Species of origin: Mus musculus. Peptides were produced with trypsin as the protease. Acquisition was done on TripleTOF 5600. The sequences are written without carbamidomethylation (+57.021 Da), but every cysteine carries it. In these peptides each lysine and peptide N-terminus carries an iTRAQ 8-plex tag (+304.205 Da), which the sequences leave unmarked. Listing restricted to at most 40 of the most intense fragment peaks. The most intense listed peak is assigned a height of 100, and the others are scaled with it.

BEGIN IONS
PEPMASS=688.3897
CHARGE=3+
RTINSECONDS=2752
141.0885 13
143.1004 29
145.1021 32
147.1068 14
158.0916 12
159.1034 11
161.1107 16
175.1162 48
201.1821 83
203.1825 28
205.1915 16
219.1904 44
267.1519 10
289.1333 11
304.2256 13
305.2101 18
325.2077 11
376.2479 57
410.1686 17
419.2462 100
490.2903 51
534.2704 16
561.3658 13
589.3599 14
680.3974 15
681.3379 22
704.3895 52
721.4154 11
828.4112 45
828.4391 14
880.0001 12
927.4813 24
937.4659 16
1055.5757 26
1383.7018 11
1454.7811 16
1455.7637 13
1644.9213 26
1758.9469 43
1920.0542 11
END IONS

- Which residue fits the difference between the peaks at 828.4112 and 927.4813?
  A difference of 99.0701 is observed; it matches valine (V), residue mass 99.0684.

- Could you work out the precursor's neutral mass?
  First m/z − 1.00728, then × 3: 2062.147 Da.

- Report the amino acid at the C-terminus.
  The residue is arginine (R).

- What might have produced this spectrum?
  ANVDKVFFDLMR
How sure: confident, 99%

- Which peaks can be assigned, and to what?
  - 419.2462: y3
- 376.2479: b1
- 704.3895: b4
- 490.2903: b2
- 175.1162: y1
- 828.4112: y6
- 1644.9213: b9
- 927.4813: y7
- 681.3379: y5
- 305.2101: cleaved tag
- 410.1686: int. FFD
- 534.2704: y4
- 680.3974: y8^2+
- 589.3599: b3
- 561.3658: a3
- 158.0916: y1-NH3
- 289.1333: y2-NH3

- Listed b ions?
  b1, b2, b3, b4 and b9.

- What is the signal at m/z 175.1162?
  The peak at m/z 175.1162 comes from y1, that is, the last residue (R), charge 1+.

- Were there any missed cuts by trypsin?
  1: after K5.